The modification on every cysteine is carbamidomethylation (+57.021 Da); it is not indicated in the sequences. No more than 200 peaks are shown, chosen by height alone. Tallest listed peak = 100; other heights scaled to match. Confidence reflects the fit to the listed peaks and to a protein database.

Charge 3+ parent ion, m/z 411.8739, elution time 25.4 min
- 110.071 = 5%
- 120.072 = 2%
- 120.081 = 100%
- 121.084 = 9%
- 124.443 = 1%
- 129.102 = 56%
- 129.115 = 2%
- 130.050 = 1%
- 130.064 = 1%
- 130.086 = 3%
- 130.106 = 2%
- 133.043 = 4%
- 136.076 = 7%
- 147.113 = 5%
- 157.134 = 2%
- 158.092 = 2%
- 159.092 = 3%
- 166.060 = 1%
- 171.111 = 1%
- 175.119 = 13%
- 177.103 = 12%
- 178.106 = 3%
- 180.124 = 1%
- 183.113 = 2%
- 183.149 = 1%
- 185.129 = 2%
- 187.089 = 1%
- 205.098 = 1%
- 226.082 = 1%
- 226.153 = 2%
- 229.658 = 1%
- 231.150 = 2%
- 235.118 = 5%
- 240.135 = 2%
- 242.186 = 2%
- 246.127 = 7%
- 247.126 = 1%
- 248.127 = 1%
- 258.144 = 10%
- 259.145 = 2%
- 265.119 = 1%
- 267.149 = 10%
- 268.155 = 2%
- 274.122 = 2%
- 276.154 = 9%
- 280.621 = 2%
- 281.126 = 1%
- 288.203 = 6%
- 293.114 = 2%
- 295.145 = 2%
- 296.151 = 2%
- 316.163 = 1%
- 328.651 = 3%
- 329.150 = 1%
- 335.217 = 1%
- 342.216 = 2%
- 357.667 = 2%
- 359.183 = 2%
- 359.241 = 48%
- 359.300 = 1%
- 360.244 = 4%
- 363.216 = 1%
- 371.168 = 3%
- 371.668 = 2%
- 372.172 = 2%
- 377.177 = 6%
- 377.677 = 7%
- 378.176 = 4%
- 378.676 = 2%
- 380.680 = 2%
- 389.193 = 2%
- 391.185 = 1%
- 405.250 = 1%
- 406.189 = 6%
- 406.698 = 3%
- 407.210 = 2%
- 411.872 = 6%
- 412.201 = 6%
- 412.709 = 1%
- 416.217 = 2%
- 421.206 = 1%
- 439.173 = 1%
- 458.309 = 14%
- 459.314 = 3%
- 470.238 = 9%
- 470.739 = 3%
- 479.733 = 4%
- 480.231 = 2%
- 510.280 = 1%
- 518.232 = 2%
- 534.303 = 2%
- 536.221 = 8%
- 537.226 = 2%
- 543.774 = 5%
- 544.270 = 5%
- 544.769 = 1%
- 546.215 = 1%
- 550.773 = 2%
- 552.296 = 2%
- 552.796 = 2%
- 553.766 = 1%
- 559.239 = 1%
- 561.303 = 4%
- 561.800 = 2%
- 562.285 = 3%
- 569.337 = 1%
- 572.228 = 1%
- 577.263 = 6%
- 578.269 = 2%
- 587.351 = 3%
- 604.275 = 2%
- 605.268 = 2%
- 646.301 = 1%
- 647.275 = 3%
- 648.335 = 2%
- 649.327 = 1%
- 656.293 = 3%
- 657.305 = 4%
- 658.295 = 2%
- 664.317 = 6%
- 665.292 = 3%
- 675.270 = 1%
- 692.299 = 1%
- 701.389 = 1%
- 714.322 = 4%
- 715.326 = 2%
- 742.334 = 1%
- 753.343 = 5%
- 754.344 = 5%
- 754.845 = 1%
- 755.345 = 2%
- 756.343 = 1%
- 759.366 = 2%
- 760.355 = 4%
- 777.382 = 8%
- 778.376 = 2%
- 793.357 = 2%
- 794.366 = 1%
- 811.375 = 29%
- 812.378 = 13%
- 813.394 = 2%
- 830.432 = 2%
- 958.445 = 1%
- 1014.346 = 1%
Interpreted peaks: H immonium 110.071 | F immonium 120.081 | F immonium isotope 121.084 | y1-H2O 129.102 | y1-NH3 130.086 | y1 147.113 | W immonium 159.092 | y3-H2O++ 187.089 | y2-H2O 258.144 | y2-H2O isotope 259.145 | a2 267.149 | a2 isotope 268.155 | y2 276.154 | y4-NH3++ 280.621 | y4-NH3++ isotope 281.126 | b2 295.145 | y5++ 357.667 | int(KPH) 363.216 | y3 391.185 | y6++ 406.189 | precursor+++ 411.872 | int(HWD) 439.173 | y7++ 470.238 | y7++ isotope 470.739 | b7++ 479.733 | b7++ isotope 480.231 | int(FKPH) 510.280 | y8++ 543.774 | y4 577.263 | y4 isotope 578.269 | y5 714.322 | y5 isotope 715.326 | y6-H2O 793.357 | y6-H2O isotope 794.366 | y6 811.375 | y6 isotope 812.378
Candidate sequences:
1. FFKPHWDEK (99%)
Mods: none | Formula: C61H80N14O14 | Mass error: +1.6 ppm | Precursor neutral mass: 1232.600 Da | Order not fixed by the main ion series: none

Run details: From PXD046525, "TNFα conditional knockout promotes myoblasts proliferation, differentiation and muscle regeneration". Species of origin: Mus musculus. Sample conditions: material: primary myoblasts; genotype: floxed control (Tnf flox); time: 2 days differentiation; extract: cytoplasmic protein fraction. The proteins had been digested by trypsin. Mass spectrometer Orbitrap Exploris 480, fragmentation HCD.